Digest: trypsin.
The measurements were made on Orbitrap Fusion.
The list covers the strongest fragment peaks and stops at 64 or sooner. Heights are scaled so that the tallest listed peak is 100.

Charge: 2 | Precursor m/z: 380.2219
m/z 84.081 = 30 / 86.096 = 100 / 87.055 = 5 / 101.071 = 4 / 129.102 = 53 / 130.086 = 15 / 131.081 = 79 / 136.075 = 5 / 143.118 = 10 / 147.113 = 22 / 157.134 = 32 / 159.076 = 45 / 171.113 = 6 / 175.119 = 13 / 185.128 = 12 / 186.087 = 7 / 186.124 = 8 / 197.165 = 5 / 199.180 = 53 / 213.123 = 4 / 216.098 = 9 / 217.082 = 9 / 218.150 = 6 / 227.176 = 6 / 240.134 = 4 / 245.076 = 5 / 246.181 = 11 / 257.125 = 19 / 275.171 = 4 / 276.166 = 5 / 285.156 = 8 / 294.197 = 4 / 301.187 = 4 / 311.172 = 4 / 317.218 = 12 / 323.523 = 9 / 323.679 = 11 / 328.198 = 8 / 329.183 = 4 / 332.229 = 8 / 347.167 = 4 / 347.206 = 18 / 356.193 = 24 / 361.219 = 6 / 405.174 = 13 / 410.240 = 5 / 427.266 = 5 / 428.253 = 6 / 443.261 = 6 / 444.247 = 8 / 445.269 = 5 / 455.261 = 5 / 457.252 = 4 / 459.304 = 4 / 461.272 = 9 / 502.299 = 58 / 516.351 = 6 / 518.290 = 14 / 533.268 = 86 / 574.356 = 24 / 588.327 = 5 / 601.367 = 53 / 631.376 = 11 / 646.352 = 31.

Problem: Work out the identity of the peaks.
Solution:
m/z 84.081: imm K-NH3
m/z 101.071: imm Q
m/z 129.102: y1-H2O
m/z 130.086: y1-NH3
m/z 131.081: a2
m/z 147.113: y1
m/z 159.076: b2
m/z 240.134: b3-H2O
m/z 246.181: y2
m/z 257.125: internal GQA
m/z 285.156: internal VGQ
m/z 301.187: y6++
m/z 317.218: y3
m/z 356.193: internal AVGQ
m/z 427.266: y4-H2O
m/z 428.253: y4-NH3
m/z 502.299: y5
m/z 601.367: y6

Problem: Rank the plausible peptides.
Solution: {"SAVGQAVK": 0.99}